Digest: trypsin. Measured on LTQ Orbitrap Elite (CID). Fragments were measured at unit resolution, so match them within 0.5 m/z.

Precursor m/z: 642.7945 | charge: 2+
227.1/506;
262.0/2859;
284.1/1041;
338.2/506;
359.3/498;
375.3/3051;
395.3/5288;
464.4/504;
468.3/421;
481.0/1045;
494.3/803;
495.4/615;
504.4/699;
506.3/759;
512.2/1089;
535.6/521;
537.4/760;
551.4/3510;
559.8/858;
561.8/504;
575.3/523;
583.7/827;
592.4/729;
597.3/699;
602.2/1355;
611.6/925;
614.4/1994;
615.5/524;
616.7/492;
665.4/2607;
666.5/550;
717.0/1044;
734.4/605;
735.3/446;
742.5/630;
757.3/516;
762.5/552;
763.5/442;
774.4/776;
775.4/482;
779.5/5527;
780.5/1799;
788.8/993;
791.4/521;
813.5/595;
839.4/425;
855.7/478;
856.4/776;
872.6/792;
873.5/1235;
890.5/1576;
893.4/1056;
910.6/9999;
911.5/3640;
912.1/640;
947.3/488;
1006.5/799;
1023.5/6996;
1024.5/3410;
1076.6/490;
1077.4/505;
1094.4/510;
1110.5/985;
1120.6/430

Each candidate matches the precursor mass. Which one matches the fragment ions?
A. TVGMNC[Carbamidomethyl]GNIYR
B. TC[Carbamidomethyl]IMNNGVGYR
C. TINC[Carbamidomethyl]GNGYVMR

B, that is, TC[Carbamidomethyl]IMNNGVGYR.

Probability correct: 0.99
Explained peaks:
262.0 b2
338.2 y2
375.3 b3
395.3 y3
494.3 y4
506.3 b4
512.2 y9++
551.4 y5
665.4 y6
666.5 y6 13C
734.4 b6
762.5 y7-NH3
774.4 b7-NH3
775.4 b7-NH3 13C
779.5 y7
780.5 y7 13C
791.4 b7
872.6 b8-H2O
873.5 b8-NH3
890.5 b8
893.4 y8-NH3
910.6 y8
911.5 y8 13C
947.3 b9
1006.5 y9-NH3
1023.5 y9
1024.5 y9 13C
1110.5 b10